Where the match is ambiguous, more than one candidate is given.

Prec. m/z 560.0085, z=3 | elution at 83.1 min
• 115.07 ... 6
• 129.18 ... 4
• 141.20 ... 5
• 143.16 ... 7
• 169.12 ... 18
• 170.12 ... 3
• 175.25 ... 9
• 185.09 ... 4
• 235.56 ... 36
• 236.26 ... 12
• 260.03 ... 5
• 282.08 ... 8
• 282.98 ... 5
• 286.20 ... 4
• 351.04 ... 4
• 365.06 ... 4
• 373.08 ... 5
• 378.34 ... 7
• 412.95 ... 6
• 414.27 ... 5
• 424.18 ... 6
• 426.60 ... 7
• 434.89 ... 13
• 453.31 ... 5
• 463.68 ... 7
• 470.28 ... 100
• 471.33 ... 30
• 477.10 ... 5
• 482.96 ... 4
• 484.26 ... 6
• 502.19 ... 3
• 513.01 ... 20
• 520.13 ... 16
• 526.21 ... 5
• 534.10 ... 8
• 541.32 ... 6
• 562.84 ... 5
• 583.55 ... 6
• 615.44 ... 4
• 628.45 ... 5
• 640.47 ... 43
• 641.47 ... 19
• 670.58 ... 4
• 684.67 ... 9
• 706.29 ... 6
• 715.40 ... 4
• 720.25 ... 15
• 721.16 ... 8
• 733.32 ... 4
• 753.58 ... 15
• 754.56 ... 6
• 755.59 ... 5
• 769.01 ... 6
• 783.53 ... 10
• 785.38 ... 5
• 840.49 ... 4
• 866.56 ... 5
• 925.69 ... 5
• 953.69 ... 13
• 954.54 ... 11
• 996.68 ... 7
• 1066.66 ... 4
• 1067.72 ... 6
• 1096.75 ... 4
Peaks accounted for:
mz,ion
175.25,y1
470.28,y4
235.56,y4^2+
583.55,y5
640.47,y6
753.58,y7
866.56,y8
684.67,y12^2+
720.25,y13^2+
513.01,y14^3+
143.16,b2
925.69,b9
520.13,b10^2+
453.31,y4-NH3
115.07,a2
471.33,y4 isotope
641.47,y6 isotope
754.56,y7 isotope
Sequences that fit:
1. AAPAIMKELLGIPVVR [very strong]
Share of listed intensity explained: 55%; Bond coverage: 9 of 15; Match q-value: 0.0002; Source protein: Phosphoenolpyruvate carboxylase (ppc, A0A1S1P929); Protein positions: 545-560; Observed mass: 1677.004 Da; Order not shown by the fragments: I5-E8, P13-V15

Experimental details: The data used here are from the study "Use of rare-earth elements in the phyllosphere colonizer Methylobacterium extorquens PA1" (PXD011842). Taxon: Methylorubrum extorquens PA1. Conditions of this sample: strain: PA1; material: bacterial cells. Digestion of the proteins employed trypsin. How were the spectra acquired? On Orbitrap Fusion, using HCD. Low-resolution MS/MS; allow 0.5 m/z on fragment masses.